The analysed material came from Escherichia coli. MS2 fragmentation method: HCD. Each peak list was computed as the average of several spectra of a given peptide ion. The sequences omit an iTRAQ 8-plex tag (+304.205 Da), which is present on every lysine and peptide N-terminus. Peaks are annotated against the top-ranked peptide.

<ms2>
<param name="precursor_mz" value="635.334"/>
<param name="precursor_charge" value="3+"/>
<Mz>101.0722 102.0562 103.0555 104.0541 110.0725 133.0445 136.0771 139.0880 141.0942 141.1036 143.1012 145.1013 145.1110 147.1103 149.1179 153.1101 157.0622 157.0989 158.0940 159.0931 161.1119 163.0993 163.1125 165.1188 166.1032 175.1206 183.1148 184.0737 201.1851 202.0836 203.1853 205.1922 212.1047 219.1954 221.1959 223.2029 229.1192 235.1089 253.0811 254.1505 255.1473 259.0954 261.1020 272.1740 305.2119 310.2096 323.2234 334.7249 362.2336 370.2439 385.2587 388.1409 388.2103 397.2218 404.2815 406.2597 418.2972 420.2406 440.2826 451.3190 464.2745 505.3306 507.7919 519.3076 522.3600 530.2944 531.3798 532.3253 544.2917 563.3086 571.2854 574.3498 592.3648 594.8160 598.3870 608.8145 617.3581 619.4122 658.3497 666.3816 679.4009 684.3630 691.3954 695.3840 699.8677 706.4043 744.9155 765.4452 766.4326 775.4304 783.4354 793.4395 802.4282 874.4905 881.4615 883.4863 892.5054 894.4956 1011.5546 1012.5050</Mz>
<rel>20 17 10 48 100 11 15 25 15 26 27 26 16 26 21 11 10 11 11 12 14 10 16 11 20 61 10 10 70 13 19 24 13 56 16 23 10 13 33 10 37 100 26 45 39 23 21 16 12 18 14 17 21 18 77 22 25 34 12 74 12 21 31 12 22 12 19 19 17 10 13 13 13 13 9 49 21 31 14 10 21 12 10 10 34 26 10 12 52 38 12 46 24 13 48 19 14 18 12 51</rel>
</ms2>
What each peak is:
175.1206 y1
272.1740 y2
385.2587 y3
532.3253 y4
679.4009 y5
766.4326 y6
881.4615 y7
1012.5050 y8
404.2815 b1
505.3306 b2
592.3648 b3
706.4043 b4
793.4395 b5
892.5054 b6
158.0940 y1-NH3
255.1473 y2-NH3
574.3498 b3-H2O
775.4304 b5-H2O
874.4905 b6-H2O
765.4452 a5
104.0541 imm M
305.2119 whole tag
Best hit: VTSNSVMN(deam)SFFIPR
Match confidence: 0.99
PTMs: deamidation on N8; Chemical formula: C78[13C]7H134N21[15N]O25S; Calculated mass: 1902.9816 Da; Share of listed intensity explained: 30%; Bonds covered: 13 of 13; Taxon: Escherichia coli